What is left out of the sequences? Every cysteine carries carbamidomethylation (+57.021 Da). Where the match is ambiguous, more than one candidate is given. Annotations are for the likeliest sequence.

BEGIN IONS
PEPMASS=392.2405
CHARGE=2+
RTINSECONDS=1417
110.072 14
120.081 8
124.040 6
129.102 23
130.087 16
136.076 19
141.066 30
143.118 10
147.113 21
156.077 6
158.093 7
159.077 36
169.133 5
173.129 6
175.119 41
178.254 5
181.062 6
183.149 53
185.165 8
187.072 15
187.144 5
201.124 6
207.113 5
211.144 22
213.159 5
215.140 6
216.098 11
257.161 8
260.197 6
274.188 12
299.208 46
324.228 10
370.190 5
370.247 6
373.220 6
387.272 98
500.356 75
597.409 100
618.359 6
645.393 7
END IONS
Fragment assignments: 158.09 is y1-NH3, 159.08 is a2, 175.12 is y1, 183.15 is internal-PI-CO, 185.17 is internal-IV-CO, 187.07 is b2, 211.14 is internal-PI, 213.16 is internal-IV, 257.16 is y2-NH3, 274.19 is y2, 299.21 is y5^2, 324.23 is internal-PII, 370.25 is y3-NH3, 387.27 is y3, 500.36 is y4, 597.41 is y5
Proposed peptide: GEPIIVR
Confidence in the match: 0.95
Modifications: none
Molecular formula: C35H62N10O10
Precursor mass error: +1.8 ppm
Measured neutral mass: 782.466 Da

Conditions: Species of origin: Moorella thermoacetica ATCC 39073. The peptides come from proteins digested with trypsin. Fragmentation was carried out by HCD, with Orbitrap Fusion Lumos as the instrument.